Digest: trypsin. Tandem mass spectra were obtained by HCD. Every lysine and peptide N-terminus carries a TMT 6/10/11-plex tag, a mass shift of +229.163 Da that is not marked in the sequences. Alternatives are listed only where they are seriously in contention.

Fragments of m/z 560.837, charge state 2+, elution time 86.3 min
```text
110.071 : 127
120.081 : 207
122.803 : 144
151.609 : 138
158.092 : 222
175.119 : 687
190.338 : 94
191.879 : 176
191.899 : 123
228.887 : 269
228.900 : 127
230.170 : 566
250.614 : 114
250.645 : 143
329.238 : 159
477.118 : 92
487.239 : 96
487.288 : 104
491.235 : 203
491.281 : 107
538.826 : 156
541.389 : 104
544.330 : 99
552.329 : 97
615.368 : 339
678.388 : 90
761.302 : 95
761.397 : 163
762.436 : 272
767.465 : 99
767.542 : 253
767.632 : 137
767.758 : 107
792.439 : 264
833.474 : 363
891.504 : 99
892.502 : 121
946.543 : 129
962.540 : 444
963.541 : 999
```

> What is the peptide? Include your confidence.
VNTAFALR (99%)

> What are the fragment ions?
| m/z | ion |
|---|---|
| 175.119 | y1 |
| 230.170 | cleaved tag |
| 833.474 | b6 |
| 615.368 | b4 |
| 762.436 | b5 |
| 792.439 | y7 |
| 158.092 | y1-NH3 |
| 120.081 | immonium F |
| 329.238 | b1 |
| 544.330 | b3 |
| 552.329 | precursor-NH3 2+ |
| 678.388 | y6 |

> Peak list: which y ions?
y1, y6 and y7.

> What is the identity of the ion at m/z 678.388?
m/z 678.388, ion y6, the last 6 residues (TAFALR), charge 1+.

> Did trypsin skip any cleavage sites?
Count: 0.